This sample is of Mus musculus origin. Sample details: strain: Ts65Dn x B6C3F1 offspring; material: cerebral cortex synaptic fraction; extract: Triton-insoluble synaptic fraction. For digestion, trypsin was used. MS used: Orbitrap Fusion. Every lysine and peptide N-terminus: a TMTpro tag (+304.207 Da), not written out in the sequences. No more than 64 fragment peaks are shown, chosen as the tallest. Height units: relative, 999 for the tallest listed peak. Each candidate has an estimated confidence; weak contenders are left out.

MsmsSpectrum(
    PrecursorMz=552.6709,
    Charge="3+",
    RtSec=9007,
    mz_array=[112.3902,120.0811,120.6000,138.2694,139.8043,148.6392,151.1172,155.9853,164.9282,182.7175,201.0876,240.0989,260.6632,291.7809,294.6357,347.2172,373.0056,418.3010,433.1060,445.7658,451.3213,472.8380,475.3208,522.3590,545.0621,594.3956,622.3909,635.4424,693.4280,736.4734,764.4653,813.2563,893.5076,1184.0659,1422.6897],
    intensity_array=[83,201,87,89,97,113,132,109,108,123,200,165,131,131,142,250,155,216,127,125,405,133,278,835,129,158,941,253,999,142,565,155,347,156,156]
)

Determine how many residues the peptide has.
Its length is 10 residues.

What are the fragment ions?
120.0811: Imm-F; 201.0876: internal AE; 418.3010: b1; 451.3213: y1; 475.3208: b2; 522.3590: y2; 594.3956: a3; 622.3909: b3; 635.4424: y3; 693.4280: b4; 736.4734: a5; 764.4653: b5; 893.5076: b6

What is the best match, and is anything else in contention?
IGFAAEQLAK
Assignment confidence: high

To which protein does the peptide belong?
Dolichyl-diphosphooligosaccharide--protein glycosyltransferase subunit TUSC3 (Tusc3, Q8BTV1), residues 171 to 180.